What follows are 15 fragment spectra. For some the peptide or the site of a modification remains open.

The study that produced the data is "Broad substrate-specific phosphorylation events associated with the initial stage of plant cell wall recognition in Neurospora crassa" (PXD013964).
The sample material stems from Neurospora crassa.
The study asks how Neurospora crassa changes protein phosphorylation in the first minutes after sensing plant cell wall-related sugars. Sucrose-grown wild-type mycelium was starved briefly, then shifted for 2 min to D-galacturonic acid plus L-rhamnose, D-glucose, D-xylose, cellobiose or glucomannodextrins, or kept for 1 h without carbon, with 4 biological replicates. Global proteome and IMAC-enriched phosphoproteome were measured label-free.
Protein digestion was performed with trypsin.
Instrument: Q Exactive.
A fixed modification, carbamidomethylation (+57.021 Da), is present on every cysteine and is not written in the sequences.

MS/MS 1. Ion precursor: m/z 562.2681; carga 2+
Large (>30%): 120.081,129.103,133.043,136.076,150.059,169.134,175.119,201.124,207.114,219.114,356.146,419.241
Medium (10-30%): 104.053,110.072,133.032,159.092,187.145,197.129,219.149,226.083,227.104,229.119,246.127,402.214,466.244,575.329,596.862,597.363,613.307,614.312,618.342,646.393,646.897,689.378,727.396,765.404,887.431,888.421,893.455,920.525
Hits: no confident match

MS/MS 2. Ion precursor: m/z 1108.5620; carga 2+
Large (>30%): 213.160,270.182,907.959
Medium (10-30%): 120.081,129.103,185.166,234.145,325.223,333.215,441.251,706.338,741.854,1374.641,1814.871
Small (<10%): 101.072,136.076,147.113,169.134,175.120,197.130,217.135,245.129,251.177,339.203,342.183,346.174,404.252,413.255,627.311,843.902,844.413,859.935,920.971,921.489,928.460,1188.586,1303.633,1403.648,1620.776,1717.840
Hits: unknown

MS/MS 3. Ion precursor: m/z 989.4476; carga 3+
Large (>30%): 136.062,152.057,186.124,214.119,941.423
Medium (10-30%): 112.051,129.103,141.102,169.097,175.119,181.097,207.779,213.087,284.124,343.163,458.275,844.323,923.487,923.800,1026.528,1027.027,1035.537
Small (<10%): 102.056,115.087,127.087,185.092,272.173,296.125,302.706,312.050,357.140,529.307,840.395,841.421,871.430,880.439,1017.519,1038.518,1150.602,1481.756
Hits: none found

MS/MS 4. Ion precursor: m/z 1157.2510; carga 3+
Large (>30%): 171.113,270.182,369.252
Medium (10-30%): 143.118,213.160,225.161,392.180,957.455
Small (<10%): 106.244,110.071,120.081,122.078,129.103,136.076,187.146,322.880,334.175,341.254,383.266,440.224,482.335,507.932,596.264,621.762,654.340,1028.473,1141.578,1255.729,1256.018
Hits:
  GIVVIYDIFGYFDQTIQGADILATSDDTKYK: 0.90
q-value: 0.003 | Species: Neurospora crassa | Order not shown by the fragments: G1-I2, Y6-I21, L22-A23, T24-K31
Assigned peaks: b3 (270.182), b4 (369.252), b2 (171.113), y8 (957.455), IV internal (213.160), IYD internal (392.180), a2 (143.118), y10 (1141.578), imm. Y (136.076), y1-H2O (129.103), a4 (341.254), b5 (482.335), imm. F (120.081)

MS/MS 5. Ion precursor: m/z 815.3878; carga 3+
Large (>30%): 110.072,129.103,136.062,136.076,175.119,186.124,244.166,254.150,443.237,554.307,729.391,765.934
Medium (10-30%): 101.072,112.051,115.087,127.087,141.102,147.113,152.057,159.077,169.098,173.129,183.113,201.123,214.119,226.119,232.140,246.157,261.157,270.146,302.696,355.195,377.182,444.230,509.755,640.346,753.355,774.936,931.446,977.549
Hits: no peptide assigned

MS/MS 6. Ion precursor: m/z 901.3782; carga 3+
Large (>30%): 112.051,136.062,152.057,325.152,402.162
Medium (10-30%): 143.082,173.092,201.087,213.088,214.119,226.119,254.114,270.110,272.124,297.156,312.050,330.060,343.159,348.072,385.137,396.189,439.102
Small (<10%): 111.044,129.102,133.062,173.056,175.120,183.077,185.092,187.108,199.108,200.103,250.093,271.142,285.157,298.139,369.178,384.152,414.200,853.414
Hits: unknown

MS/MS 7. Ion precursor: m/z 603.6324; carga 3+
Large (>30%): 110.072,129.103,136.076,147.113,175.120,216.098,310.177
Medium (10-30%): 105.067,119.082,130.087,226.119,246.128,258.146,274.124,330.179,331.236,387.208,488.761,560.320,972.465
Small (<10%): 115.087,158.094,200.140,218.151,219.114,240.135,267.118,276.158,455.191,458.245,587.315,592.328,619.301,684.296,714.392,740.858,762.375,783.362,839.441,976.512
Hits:
  SQLAATHQHQDFNGVR: 0.85
  other: 0.15
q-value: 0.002 | Species: Neurospora crassa | Order not shown by the fragments: S1-Q2, A4-T6, H7-Q8, H9-D11, F12-V15
Assigned peaks: imm. H (110.072), y1 (175.120), b2 (216.098), y8 (972.465), y5 (592.328), y13++ (740.858), y1-NH3 (158.094), y10++ (619.301)

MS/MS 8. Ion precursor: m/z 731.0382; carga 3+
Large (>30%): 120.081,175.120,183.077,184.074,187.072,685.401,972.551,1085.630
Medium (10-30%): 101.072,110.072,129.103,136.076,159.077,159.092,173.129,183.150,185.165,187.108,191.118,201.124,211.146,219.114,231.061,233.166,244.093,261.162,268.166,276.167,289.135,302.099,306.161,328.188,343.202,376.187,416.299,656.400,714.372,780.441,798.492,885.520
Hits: unidentified

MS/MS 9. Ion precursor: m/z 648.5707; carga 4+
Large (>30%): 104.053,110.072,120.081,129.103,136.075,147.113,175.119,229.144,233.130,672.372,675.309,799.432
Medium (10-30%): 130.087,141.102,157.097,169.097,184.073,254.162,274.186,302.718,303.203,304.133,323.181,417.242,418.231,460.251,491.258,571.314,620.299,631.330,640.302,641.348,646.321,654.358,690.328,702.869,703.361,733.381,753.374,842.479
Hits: unidentified

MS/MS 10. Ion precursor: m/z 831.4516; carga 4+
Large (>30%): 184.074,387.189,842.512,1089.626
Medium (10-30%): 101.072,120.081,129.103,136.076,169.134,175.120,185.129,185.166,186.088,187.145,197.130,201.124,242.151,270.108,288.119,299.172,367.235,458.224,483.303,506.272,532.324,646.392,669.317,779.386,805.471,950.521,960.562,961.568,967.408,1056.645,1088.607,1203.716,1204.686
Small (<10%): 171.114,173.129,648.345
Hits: not identified

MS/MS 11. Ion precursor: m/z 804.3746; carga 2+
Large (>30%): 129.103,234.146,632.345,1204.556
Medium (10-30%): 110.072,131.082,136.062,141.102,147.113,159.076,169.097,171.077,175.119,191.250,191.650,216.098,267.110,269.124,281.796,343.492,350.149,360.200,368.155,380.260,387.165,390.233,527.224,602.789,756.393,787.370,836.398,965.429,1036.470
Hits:
  SAGSTPAAEETSEATAK: 0.99
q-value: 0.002 | Species: Neurospora crassa | Order not shown by the fragments: S1-A2, S4-T5, P6-A7, E10-E13, A14-A16
Assigned peaks: y1-H2O (129.103), y12 (1204.556), y1 (147.113), a2 (131.082), b2 (159.076), y10 (1036.470), b3 (216.098), y12++ (602.789), y9 (965.429), y4 (390.233), y8 (836.398)

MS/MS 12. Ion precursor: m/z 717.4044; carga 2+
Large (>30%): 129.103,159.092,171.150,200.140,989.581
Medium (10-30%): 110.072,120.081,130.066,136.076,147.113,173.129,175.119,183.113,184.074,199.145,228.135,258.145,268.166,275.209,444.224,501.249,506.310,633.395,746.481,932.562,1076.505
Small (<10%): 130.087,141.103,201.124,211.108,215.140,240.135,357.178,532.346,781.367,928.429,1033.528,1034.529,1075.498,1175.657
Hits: unknown

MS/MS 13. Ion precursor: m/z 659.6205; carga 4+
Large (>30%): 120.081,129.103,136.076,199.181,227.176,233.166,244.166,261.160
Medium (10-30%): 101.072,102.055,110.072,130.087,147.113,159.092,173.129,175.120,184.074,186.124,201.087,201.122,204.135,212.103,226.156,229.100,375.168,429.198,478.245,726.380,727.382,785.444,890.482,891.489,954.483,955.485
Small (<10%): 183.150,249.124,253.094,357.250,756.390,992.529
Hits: no confident match

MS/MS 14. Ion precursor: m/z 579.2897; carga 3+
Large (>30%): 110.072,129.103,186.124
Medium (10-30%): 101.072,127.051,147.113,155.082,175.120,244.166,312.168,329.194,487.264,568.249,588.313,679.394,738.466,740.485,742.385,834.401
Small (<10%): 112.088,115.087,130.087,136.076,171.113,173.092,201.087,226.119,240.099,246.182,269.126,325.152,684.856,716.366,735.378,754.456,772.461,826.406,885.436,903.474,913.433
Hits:
  SQNHTPVQQQTSAPGR: 0.90
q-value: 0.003 | Species: Neurospora crassa | Order not shown by the fragments: S1-T5, P6-Q9, S12-A13, P14-G15
Assigned peaks: imm. H (110.072), y1 (175.120), y6 (588.313), y5 (487.264), imm. Q (101.072), y3 (329.194), b5 (568.249), y3-NH3 (312.168), y7 (716.366), imm. R-NH3 (112.088), APG internal (226.119)

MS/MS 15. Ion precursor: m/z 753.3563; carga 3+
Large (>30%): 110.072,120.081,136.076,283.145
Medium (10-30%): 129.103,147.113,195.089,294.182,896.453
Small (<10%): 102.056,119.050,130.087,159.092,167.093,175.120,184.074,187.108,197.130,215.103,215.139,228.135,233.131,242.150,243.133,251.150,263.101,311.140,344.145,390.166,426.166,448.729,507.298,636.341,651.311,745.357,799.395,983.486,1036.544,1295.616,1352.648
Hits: no peptide assigned